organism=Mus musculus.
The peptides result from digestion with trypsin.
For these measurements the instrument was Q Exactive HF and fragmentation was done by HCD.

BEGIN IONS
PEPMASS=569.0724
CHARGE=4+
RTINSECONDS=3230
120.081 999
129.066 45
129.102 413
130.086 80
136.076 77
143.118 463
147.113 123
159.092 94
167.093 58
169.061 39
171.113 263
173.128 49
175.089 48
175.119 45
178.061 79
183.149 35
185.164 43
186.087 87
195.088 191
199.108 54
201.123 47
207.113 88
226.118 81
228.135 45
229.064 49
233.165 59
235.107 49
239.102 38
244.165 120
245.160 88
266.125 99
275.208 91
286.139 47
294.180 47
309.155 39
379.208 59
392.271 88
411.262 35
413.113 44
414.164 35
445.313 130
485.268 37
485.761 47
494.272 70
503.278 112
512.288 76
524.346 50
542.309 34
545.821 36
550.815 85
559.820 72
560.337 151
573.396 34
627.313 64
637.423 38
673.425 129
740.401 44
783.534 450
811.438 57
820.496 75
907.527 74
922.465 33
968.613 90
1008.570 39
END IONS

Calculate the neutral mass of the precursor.
With 1.00728 as the proton mass, (m/z − 1.00728) × 4 = 2272.260 Da.

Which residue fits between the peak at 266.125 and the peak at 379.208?
A gap of 113.083 fits leucine or isoleucine (L/I), residue mass 113.084.

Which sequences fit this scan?
1. GHALKPQVSSIFTSFLDGLKK: confident

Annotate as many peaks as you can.
imm F (120.08) | y1-H2O (129.10) | y1-NH3 (130.09) | internal-GL-CO (143.12) | y1 (147.11) | a2 (167.09) | internal-GL (171.11) | internal-SI-CO (173.13) | b2 (195.09) | internal-SI (201.12) | internal-SF-CO (207.11) | internal-PQ (226.12) | internal-QV (228.14) | internal-SF (235.11) | b3 (266.13) | y2 (275.21) | internal-LDG (286.14) | b4 (379.21) | y4 (445.31) | b14+++ (485.27) | b10-H2O++ (494.27) | b10++ (503.28) | b11-H2O++ (550.82) | b11++ (559.82) | y5 (560.34) | y6 (673.43) | y7 (820.50) | y8 (907.53) | y9 (1008.57)